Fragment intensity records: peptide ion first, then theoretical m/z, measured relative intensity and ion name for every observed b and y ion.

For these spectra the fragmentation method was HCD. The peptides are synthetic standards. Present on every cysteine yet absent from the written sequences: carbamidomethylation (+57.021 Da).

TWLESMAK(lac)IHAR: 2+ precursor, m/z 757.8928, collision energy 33
-----
pic 175.119 / 71 = y1
pic 246.156 / 14 = y2
pic 288.134 / 91 = b2
pic 383.215 / 19 = y3
pic 401.218 / 19 = b3
pic 493.266 / 8 = y8++
pic 496.299 / 15 = y4
pic 614.329 / 11 = y10++
pic 696.415 / 22 = y5
pic 767.452 / 48 = y6
pic 898.493 / 38 = y7
pic 985.525 / 95 = y8
pic 1114.567 / 100 = y9
pic 1227.651 / 96 = y10
-----

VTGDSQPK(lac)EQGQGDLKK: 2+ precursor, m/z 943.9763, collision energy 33
-----
pic 201.123 / 19 = b2
pic 373.172 / 10 = b4
pic 388.292 / 14 = y3
pic 588.262 / 9 = b6
pic 650.349 / 19 = y11++
pic 745.420 / 10 = y7
pic 1002.521 / 15 = y9
pic 1299.690 / 100 = y11
-----

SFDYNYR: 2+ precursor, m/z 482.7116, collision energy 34
-----
pic 175.119 / 19 = y1
pic 235.108 / 12 = b2
pic 338.182 / 6 = y2
pic 350.135 / 4 = b3
pic 439.196 / 1 = y6++
pic 452.225 / 12 = y3
pic 615.289 / 53 = y4
pic 730.315 / 100 = y5
pic 877.384 / 4 = y6
-----

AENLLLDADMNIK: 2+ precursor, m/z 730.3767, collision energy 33
-----
pic 147.113 / 60 = y1
pic 201.087 / 41 = b2
pic 260.197 / 13 = y2
pic 315.130 / 100 = b3
pic 346.176 / 14 = y6++
pic 374.240 / 31 = y3
pic 428.214 / 43 = b4
pic 505.280 / 15 = y4
pic 620.307 / 16 = y5
pic 691.344 / 29 = y6
pic 806.371 / 62 = y7
pic 919.455 / 88 = y8
pic 1032.539 / 67 = y9
pic 1145.623 / 19 = y10
-----

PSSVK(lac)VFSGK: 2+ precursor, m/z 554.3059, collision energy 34
-----
pic 147.113 / 28 = y1
pic 185.092 / 44 = b2
pic 204.134 / 30 = y2
pic 272.124 / 19 = b3
pic 286.158 / 3 = b5++
pic 291.166 / 46 = y3
pic 369.213 / 8 = y6++
pic 371.193 / 8 = b4
pic 418.747 / 4 = y7++
pic 438.235 / 74 = y4
pic 537.303 / 49 = y5
pic 571.309 / 14 = b5
pic 670.377 / 10 = b6
pic 737.419 / 59 = y6
pic 817.445 / 2 = b7
pic 836.488 / 25 = y7
pic 923.520 / 64 = y8
pic 1010.552 / 100 = y9
-----

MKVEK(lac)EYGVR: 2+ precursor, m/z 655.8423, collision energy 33
-----
pic 175.119 / 15 = y1
pic 260.143 / 18 = b2
pic 312.161 / 3 = y5++
pic 331.209 / 7 = y3
pic 359.211 / 17 = b3
pic 412.219 / 1 = y6++
pic 488.254 / 2 = b4
pic 494.272 / 16 = y4
pic 590.322 / 23 = y9++
pic 623.315 / 13 = y5
pic 688.370 / 1 = b5
pic 817.412 / 2 = b6
pic 823.431 / 25 = y6
pic 952.473 / 58 = y7
pic 980.476 / 2 = b7
pic 1037.497 / 1 = b8
pic 1051.542 / 100 = y8
pic 1179.637 / 8 = y9
-----

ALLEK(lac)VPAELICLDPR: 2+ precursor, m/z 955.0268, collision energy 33
-----
pic 175.119 / 15 = y1
pic 185.128 / 8 = b2
pic 272.172 / 100 = y2
pic 298.213 / 7 = b3
pic 427.255 / 5 = b4
pic 500.283 / 2 = y4
pic 627.371 / 8 = b5
pic 726.440 / 3 = b6
-----

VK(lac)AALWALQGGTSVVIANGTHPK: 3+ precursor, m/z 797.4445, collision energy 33
-----
pic 147.113 / 33 = y1
pic 244.166 / 38 = y2
pic 300.192 / 67 = b2
pic 371.229 / 55 = b3
pic 381.224 / 17 = y3
pic 406.737 / 20 = b7++
pic 442.266 / 20 = b4
pic 468.767 / 10 = y9++
pic 539.294 / 33 = y5
pic 555.350 / 31 = b5
pic 555.819 / 20 = b10++
pic 612.341 / 15 = y12++
pic 653.337 / 40 = y6
pic 724.374 / 95 = y7
pic 741.429 / 32 = b6
pic 789.934 / 23 = y16++
pic 812.466 / 51 = b7
pic 837.458 / 86 = y8
pic 918.492 / 15 = y18++
pic 925.551 / 26 = b8
pic 936.526 / 91 = y9
pic 1035.595 / 30 = y10
pic 1122.610 / 54 = b22++
pic 1122.627 / 54 = y11
pic 1223.674 / 18 = y12
pic 1280.696 / 19 = y13
pic 1337.717 / 100 = y14
pic 1465.776 / 29 = y15
-----

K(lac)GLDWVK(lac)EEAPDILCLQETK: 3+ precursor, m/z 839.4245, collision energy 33
-----
pic 147.113 / 42 = y1
pic 248.160 / 25 = y2
pic 258.145 / 55 = b2
pic 371.229 / 54 = b3
pic 377.203 / 17 = y3
pic 486.256 / 78 = b4
pic 486.263 / 78 = b7++
pic 505.262 / 37 = y4
pic 618.346 / 39 = y5
pic 672.335 / 38 = b5
pic 771.404 / 100 = b6
pic 773.377 / 12 = y13++
pic 971.520 / 52 = b7
pic 1100.562 / 19 = b8
pic 1130.064 / 20 = y18++
pic 1300.642 / 18 = b10
-----